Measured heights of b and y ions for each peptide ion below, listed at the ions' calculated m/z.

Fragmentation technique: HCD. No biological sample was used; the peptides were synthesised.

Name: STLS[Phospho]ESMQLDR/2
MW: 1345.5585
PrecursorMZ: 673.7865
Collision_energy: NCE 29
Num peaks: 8
175.119 410 y1
189.087 400 b2
290.146 210 y2
403.230 350 y3
662.329 430 y5
749.361 999 y6
878.404 380 y7
1045.402 440 y8

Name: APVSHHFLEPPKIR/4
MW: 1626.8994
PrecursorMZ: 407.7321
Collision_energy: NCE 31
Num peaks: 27
169.097 100 b2
175.119 170 y1
257.179 90 y4++
288.203 210 y2
305.705 999 y5++
370.227 20 y6++
379.557 250 y9+++
388.696 10 b7++
416.298 130 y3
425.244 100 y10+++
426.769 30 y7++
445.238 10 b8++
454.254 250 y11+++
487.277 260 y12+++
500.303 140 y8++
513.351 609 y4
519.628 90 y13+++
558.285 90 b10++
568.832 250 y9++
610.404 749 y5
637.362 90 y10++
680.878 120 y11++
730.412 50 y12++
739.446 130 y6
852.530 100 y7
999.599 80 y8
1136.657 20 y9

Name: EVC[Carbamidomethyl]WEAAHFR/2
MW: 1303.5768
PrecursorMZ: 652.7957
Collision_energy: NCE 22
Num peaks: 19
175.119 70 y1
229.118 90 b2
322.187 180 y2
389.149 230 b3
458.725 20 y7++
459.246 190 y3
530.283 170 y4
538.740 999 y8++
575.228 50 b4
588.274 110 y9++
601.320 340 y5
704.271 70 b5
730.363 330 y6
775.308 50 b6
846.345 60 b7
916.442 370 y7
983.404 80 b8
1076.473 260 y8
1130.472 60 b9